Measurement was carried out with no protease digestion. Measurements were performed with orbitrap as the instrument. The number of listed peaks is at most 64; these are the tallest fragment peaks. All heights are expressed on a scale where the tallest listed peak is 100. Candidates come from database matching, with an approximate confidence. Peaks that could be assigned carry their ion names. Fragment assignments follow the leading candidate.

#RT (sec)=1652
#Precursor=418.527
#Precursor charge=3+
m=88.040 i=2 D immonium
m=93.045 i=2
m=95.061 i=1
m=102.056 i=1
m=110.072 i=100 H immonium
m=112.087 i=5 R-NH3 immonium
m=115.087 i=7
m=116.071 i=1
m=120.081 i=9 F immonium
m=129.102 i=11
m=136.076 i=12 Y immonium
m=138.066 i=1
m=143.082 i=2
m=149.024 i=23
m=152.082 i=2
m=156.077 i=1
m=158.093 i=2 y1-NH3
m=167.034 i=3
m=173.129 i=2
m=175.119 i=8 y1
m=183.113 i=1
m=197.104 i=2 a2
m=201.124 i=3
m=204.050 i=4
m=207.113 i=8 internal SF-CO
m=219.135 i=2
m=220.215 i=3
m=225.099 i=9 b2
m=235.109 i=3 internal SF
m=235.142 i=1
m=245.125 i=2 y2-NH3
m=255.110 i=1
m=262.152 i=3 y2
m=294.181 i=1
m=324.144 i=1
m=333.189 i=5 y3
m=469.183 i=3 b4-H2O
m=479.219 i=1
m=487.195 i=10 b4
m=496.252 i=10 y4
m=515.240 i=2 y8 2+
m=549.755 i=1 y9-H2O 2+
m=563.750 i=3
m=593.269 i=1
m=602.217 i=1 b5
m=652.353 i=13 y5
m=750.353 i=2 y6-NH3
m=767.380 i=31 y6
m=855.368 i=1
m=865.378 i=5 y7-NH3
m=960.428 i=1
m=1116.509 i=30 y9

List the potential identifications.
#1 HSFDDRYASR (99%)

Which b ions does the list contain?
b2, b4 and b5.

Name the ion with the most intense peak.
m/z 110.072 is assigned as H immonium, that is, the immonium ion of histidine.

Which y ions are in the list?
y1, y2, y3, y4, y5, y6, y8 and y9.